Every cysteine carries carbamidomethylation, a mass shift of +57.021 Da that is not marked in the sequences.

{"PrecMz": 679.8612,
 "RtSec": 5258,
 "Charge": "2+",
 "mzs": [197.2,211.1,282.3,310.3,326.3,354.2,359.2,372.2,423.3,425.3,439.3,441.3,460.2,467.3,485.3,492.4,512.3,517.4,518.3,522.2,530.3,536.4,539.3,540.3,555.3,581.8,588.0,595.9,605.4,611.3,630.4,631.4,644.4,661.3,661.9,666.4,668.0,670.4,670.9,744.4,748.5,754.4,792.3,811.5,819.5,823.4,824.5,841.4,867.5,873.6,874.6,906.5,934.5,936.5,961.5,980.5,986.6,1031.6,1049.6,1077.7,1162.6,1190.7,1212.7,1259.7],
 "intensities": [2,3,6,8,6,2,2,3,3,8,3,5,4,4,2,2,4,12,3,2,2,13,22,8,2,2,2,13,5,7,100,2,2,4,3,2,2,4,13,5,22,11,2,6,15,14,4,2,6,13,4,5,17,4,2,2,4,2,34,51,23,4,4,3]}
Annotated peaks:
423.3  y3
536.4  y4
748.5  y6
819.5  y7
934.5  y8
1049.6  y9
1162.6  y10
1259.7  y11
630.4  y11^2+
197.2  b2
425.3  b4
540.3  b5
611.3  b6
823.4  b8
936.5  b9
1212.7  b11
522.2  b5-H2O
282.3  a3
512.3  a5
310.3  y2 or b3
670.9  precursor-H2O^2+
824.5  b8 isotope
Suggested sequence: VPLDDAPDLLYK
Estimated confidence: 0.99
Modifications: none; Molecular formula: C63H99N13O20; Calculated monoisotopic mass: 1357.7129 Da; Precursor error: -3.7 ppm; Intensity explained: 57%; Source protein: glycine--tRNA ligase (AB1Y20_018884, A0AB34JPR1); Protein positions: 622-633; Species: Prymnesium parvum; Residues the ladder does not order: P7-D8, L10-Y11

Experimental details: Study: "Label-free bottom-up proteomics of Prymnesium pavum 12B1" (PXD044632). This sample is of Prymnesium parvum origin. Sample conditions: strain: 12B1; material: lyophilized cell pellet; extract: tryptic peptides (urea/SDS lysate). Peptides were generated by digestion with trypsin. Instrument used: Orbitrap Fusion. Fragmentation used: CID. The fragment scans are low resolution (about ±0.5 m/z).